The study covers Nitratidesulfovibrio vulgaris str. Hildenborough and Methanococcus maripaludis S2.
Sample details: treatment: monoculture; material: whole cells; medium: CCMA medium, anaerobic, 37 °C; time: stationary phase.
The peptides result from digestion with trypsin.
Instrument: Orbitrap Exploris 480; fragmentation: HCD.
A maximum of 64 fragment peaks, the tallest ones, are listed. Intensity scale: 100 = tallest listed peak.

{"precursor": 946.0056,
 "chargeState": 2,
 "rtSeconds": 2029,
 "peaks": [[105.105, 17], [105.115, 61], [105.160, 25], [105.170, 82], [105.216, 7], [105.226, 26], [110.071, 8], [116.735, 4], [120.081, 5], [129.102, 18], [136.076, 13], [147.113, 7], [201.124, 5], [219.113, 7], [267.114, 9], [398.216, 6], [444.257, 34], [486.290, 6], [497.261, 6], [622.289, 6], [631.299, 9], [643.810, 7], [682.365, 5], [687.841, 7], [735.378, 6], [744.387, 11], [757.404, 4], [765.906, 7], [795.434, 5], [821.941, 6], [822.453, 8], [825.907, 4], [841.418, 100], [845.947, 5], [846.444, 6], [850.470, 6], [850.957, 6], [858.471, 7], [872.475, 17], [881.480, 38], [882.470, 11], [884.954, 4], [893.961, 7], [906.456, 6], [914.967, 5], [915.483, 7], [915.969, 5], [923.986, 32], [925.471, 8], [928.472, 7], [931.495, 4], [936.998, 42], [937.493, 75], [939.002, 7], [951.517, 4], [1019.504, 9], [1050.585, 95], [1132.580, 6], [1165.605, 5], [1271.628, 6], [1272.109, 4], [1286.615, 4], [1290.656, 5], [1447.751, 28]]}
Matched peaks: none made
Proposed peptide: unassigned